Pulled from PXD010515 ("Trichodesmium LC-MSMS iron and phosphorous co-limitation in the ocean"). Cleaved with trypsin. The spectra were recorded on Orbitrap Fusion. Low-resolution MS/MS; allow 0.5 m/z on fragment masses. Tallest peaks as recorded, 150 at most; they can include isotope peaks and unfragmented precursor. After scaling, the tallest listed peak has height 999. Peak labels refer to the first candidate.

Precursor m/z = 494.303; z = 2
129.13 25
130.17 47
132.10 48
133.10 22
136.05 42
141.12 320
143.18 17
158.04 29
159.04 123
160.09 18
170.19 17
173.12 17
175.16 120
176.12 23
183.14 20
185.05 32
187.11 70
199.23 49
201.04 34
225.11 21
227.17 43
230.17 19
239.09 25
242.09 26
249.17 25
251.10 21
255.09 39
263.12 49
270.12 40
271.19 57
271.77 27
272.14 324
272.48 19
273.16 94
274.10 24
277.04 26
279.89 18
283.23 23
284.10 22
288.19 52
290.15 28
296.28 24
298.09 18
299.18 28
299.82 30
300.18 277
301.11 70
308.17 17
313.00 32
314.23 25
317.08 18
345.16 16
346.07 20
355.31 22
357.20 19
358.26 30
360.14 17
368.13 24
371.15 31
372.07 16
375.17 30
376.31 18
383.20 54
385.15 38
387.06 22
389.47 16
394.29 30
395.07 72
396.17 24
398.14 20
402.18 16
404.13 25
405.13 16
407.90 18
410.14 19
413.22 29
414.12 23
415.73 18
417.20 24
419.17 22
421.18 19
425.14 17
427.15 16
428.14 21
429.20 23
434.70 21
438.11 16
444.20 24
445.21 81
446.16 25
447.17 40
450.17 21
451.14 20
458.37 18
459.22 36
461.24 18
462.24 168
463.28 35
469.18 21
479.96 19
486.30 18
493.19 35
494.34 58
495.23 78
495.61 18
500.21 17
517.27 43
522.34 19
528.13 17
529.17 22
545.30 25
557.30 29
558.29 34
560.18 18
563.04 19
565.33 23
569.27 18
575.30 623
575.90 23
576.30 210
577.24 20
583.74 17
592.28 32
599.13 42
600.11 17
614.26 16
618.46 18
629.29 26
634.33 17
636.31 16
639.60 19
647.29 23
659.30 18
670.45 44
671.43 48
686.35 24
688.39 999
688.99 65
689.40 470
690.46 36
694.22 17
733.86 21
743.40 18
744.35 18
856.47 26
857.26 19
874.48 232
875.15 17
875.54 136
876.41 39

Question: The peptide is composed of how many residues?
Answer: It contains 8 residues.

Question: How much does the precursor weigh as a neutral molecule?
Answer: M = (m/z − 1.00728) × 2 = 986.591 Da.

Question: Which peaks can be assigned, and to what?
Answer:
175.16  y1 +R
288.19  y2 +L
375.17  y3 +S
462.24  y4 +S
575.30  y5 +I
688.39  y6 +I
874.48  y7 +W
300.18  b2 +IW
413.22  b3 +I
158.04  y1-NH3
270.12  y2-H2O
271.19  y2-NH3
444.20  y4-H2O
445.21  y4-NH3
557.30  y5-H2O
558.29  y5-NH3
671.43  y6-NH3
856.47  y7-H2O
272.14  a2
159.04  W immonium
446.16  y4-NH3 isotope
463.28  y4 isotope

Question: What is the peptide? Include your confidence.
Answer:
1. IWIISSLR, 99%